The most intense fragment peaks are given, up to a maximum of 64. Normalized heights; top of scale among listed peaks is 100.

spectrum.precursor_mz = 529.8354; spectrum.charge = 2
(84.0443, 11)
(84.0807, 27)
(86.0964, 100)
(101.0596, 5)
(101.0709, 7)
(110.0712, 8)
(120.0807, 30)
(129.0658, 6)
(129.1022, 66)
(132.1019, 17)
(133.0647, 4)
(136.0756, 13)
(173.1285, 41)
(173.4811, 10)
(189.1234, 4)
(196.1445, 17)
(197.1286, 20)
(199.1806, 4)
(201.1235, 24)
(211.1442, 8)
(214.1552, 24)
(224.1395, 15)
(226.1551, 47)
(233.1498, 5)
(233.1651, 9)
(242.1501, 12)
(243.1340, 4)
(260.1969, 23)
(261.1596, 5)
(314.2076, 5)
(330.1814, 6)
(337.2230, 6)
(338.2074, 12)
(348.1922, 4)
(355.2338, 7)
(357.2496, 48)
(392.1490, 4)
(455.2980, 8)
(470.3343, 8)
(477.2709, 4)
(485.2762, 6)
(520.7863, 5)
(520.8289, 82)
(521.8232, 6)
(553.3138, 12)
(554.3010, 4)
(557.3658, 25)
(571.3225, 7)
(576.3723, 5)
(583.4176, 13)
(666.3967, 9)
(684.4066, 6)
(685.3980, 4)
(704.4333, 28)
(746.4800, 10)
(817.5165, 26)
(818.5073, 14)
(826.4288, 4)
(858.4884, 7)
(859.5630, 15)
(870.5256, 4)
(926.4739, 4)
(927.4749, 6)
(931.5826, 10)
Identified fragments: [(84.04, "immonium Q-17"), (84.08, "immonium K-17"), (86.10, "immonium L/I"), (101.07, "a1"), (120.08, "immonium F"), (132.10, "y1"), (211.14, "int(LP)"), (214.16, "a2"), (224.14, "b2-18"), (226.16, "int(PK)"), (233.17, "int(LF-28)"), (242.15, "b2"), (260.20, "y2"), (261.16, "int(LF)"), (330.18, "int(LFS-18)"), (337.22, "b3-18"), (338.21, "b3-17"), (348.19, "int(LFS)"), (355.23, "b3"), (357.25, "y3"), (470.33, "y4"), (485.28, "b4-17"), (520.83, "precursor-18^2+"), (557.37, "y5"), (571.32, "b5-18"), (684.41, "b6-18"), (685.40, "b6-17"), (704.43, "y6"), (817.52, "y7")]
Ranking:
1. QLLFSLPKL, probability 0.99
Modifications: none
Formula: C52H87N11O12
Theoretical neutral mass: 1057.6536 Da
Precursor error: +2.5 ppm
Matched intensity: 62%
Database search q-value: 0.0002
Order not shown by the fragments: Q1-L2
Another precursor seems to contribute: SLLHMPFTI (2+, m/z 529.79): b2 201.12, y2 233.15, b3 314.21, y4 477.27, b7 826.43, b8 927.47

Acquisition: The sample comes from Homo sapiens. Recorded for this sample: run type: fraction series; strain: SK-N-MC expressing HLA-A*02:01; material: cells; health: Ewing sarcoma; treatment: interferon gamma; dose: 100 IU/mL; time: 24 h; extract: HLA class I peptides (bb7.2 immunoprecipitation); fraction: 3. The peptides were analyzed without enzymatic digestion. Precursors were fragmented using HCD; instrument: Orbitrap Fusion.